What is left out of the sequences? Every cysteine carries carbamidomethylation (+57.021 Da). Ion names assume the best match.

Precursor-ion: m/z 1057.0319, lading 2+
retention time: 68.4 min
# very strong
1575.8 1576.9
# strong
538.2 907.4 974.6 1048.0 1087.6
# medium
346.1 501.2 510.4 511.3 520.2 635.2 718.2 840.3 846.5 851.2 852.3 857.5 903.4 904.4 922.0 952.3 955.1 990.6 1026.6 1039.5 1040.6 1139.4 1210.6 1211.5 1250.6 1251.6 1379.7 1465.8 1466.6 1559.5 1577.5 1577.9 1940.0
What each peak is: a5 (510.4); b5-H2O (520.2); b5 (538.2); b6 (635.2); y6 (718.2); y8 (846.5); y9 (903.4); y17^2 (907.4); y10 (974.6); b9 (1026.6); p-H2O^2 (1048.0); y11 (1087.6); b10 (1139.4); b11 (1210.6); b11+i (1211.5); y12 (1250.6); y13 (1379.7); y15 (1575.8); y15+i (1576.9)
Best match: LADTHPVEYIAGGATQNSIR
Reliability: 99%
Mods: none | Formula: C91H145N27O31 | Precursor error: -5.1 ppm | Matched intensity: 70% | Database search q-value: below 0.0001 | Protein match: Adenosine kinase (AB1Y20_022807, A0AB34JEE0) | Organism: Prymnesium parvum | Neutral mass: 2112.049 Da

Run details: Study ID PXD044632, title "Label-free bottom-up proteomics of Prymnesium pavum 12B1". The sample derives from Prymnesium parvum. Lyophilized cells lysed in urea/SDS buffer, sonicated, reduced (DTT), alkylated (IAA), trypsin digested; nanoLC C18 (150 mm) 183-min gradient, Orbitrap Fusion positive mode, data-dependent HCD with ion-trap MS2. Experimental condition: strain: 12B1; material: lyophilized cell pellet; extract: tryptic peptides (urea/SDS lysate). The protease here was trypsin. Tandem mass spectra were obtained on Orbitrap Fusion by means of CID fragmentation. MS2 resolution: low (0.5 m/z tolerance).